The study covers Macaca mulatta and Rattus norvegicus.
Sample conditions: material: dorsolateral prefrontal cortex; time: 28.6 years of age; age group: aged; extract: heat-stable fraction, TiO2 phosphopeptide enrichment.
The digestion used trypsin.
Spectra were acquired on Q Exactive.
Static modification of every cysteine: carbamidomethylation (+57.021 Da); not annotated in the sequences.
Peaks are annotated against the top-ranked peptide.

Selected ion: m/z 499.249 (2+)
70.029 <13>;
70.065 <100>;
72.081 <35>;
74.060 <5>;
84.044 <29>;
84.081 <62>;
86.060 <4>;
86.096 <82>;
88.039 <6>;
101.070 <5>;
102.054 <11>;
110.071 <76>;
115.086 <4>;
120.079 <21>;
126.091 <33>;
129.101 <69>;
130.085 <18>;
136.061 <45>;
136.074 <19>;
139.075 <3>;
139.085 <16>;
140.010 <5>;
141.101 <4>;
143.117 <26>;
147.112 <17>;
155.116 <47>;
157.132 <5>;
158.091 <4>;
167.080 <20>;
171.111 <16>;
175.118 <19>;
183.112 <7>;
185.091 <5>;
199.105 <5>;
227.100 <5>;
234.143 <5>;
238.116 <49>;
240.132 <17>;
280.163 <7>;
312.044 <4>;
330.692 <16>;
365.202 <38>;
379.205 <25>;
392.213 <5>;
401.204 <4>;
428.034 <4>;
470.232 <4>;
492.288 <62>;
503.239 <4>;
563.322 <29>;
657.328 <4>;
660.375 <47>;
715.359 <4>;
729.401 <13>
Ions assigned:
- 70.065: Imm-P
- 86.096: Imm-L/I
- 120.079: Imm-F
- 143.117: a2
- 158.091: y1-17
- 171.111: b2
- 175.118: y1
- 240.132: b3-98
- 330.692: y6^2
- 365.202: y7-98^2
- 379.205: y3
- 492.288: y4
- 563.322: y5
- 660.375: y6
- 729.401: y7-98
Peptide call: GLS[Phospho]PALGFR, near certain, 99%
Modifications: phosphorylation on S3
Bond coverage: 6 of 8
Protein: Calcium binding protein 1 (CABP1, A0A5F7ZK70)
Residues whose order the peaks leave open: G1-L2, G7-F8